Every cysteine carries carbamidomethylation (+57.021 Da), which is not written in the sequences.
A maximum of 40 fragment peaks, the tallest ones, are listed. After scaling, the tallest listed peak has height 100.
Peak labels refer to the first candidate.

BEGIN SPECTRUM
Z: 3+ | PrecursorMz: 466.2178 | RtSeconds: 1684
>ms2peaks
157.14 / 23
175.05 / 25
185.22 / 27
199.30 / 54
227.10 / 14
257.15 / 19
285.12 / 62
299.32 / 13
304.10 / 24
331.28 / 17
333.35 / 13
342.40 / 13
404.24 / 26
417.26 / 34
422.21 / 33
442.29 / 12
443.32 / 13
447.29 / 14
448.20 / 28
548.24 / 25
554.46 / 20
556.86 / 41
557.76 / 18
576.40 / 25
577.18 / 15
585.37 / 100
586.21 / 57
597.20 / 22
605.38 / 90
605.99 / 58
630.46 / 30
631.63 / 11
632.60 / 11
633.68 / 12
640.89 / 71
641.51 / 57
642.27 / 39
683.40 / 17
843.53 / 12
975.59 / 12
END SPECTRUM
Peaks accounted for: 157.14 (y1-H2O); 175.05 (y1); 257.15 (a2); 285.12 (b2); 304.10 (y2); 333.35 (y5-H2O 2+); 342.40 (y5 2+); 404.24 (b3-H2O); 417.26 (y3); 422.21 (b3 or b6 2+); 554.46 (y4); 556.86 (y8 2+); 585.37 (b4); 630.46 (y9 2+); 683.40 (y5); 843.53 (b6); 975.59 (y7)
Candidate sequences:
1. HFHYEEHLER	0.99
PTMs: none | Calculated mass: 1395.6320 Da | Precursor error: -0.3 ppm | Explained intensity: 42% | Bond coverage: 9 of 9 | Protein match: Regulator of cell cycle RGCC (Rgcc, Q9DBX1)

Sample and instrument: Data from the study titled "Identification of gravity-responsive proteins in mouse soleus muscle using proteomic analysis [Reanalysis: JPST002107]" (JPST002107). Source species: Mus musculus. Digestion enzyme: trypsin. MS instrument: LTQ Orbitrap Elite | fragmentation: CID. Expect fragment mass errors of up to 0.5 m/z.